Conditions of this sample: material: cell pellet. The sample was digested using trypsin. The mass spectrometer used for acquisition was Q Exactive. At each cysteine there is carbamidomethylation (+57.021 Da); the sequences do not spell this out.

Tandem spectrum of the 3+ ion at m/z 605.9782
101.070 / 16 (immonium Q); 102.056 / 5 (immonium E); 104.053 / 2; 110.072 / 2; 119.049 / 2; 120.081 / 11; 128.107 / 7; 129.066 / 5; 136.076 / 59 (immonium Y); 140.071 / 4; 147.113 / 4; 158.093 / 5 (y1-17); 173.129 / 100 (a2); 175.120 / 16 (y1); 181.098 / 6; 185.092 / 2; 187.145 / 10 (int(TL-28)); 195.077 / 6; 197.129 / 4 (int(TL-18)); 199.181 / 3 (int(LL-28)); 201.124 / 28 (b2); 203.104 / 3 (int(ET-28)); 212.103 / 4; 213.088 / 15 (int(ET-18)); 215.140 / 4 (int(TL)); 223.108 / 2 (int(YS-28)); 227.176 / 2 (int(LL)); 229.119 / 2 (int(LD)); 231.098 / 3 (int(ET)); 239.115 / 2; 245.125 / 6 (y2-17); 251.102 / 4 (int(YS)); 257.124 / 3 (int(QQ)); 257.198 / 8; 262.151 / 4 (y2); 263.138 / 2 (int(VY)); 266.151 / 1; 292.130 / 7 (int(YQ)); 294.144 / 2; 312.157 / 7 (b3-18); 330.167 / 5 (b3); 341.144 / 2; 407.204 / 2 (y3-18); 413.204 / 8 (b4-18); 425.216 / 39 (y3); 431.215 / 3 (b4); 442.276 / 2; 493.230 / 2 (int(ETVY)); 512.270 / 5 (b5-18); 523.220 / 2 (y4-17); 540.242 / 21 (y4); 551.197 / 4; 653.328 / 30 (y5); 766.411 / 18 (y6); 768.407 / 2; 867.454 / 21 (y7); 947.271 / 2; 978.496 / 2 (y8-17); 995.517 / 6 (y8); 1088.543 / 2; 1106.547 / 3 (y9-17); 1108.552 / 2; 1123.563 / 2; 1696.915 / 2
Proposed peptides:
  SIETVYQQTLLDYSR, near certain
Bond coverage: 11 of 14; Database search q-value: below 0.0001; Protein: NifU family SUF system FeS assembly protein (HMPREF9195_00678, A0AA87NSY7); Residues: 2-16; Observed mass: 1814.913 Da; Stretches of unproven order: S1-I2, V5-Q7